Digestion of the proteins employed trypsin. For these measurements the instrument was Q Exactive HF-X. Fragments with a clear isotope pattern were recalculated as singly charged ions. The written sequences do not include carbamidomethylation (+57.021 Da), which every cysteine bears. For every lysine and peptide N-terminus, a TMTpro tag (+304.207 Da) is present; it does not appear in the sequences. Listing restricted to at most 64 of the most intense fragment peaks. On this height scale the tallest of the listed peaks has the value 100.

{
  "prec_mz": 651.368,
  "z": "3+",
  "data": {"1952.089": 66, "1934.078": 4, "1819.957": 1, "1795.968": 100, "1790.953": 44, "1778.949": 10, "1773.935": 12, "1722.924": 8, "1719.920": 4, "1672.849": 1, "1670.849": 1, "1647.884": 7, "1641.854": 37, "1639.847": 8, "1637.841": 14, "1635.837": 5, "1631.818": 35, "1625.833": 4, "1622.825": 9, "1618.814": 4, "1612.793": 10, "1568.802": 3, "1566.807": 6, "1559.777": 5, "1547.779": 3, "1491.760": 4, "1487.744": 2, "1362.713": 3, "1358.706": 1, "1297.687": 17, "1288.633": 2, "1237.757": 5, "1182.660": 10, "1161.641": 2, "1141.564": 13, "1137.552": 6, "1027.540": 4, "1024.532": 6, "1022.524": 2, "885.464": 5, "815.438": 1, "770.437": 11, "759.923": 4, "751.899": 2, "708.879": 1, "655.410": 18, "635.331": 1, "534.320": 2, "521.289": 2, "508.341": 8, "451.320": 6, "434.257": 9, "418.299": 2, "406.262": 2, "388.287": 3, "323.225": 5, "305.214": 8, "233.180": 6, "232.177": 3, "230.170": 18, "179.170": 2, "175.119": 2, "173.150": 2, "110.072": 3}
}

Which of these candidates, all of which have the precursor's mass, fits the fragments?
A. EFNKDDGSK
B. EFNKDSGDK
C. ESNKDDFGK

C, ESNKDDFGK.

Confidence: very strong
Peak labels:
whole tag 305.21
a_1 406.26
b_1 434.26
y_1 451.32
y_2 508.34
b_2 521.29
b_4^2 534.32
b_3 635.33
y_3 655.41
y_8^2 759.92
y_4 770.44
y_5 885.46
b_5 1182.66
b_6 1297.69
precursor 1952.09